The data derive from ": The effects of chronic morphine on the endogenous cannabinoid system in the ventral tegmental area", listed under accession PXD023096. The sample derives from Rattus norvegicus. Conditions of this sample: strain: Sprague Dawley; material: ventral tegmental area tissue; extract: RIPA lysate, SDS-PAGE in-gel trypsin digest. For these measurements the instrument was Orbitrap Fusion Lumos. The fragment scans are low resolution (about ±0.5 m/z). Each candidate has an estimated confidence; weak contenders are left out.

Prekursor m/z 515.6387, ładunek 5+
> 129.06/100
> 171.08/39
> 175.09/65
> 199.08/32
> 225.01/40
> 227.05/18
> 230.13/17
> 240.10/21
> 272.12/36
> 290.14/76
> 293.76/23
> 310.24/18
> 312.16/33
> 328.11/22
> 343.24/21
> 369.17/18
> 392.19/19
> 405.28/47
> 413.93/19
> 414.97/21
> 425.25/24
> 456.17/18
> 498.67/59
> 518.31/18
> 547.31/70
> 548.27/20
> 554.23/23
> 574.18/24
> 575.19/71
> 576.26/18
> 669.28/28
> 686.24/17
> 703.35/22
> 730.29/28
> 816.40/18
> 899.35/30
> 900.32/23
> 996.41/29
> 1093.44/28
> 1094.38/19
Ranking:
  SHS(ph)PTHTPTPETKPPTEDELHR: 0.85
  none of these: 0.15
Molecular formula: C106H165N32O41P
Calculated mass: 2573.1548 Da
Error: +0.9 ppm
Explained intensity: 40%
Bond coverage: 10 of 21
Protein: Regulator of G-protein signaling 7 (Rgs7, P49803)
Observed mass: 2573.157 Da
Order not shown by the fragments: S1-H2, P4-K13, T16-E17
Labelled peaks:
> 129.06/100 (none)
> 171.08/39 (none)
> 175.09/65 (y1)
> 199.08/32 (none)
> 225.01/40 (b2)
> 227.05/18 (none)
> 230.13/17 (none)
> 240.10/21 (none)
> 272.12/36 (none)
> 290.14/76 (none)
> 293.76/23 (none)
> 310.24/18 (none)
> 312.16/33 (y2)
> 328.11/22 (none)
> 343.24/21 (none)
> 369.17/18 (none)
> 392.19/19 (b3)
> 405.28/47 (none)
> 413.93/19 (none)
> 414.97/21 (none)
> 425.25/24 (y3)
> 456.17/18 (none)
> 498.67/59 (y8 2+)
> 518.31/18 (none)
> 547.31/70 (y9 2+)
> 548.27/20 (none)
> 554.23/23 (y4)
> 574.18/24 (none)
> 575.19/71 (none)
> 576.26/18 (none)
> 669.28/28 (y5)
> 686.24/17 (none)
> 703.35/22 (none)
> 730.29/28 (b7-H3PO4)
> 816.40/18 (y14-H2O 2+)
> 899.35/30 (y7)
> 900.32/23 (none)
> 996.41/29 (y8)
> 1093.44/28 (y9)
> 1094.38/19 (y9 iso1)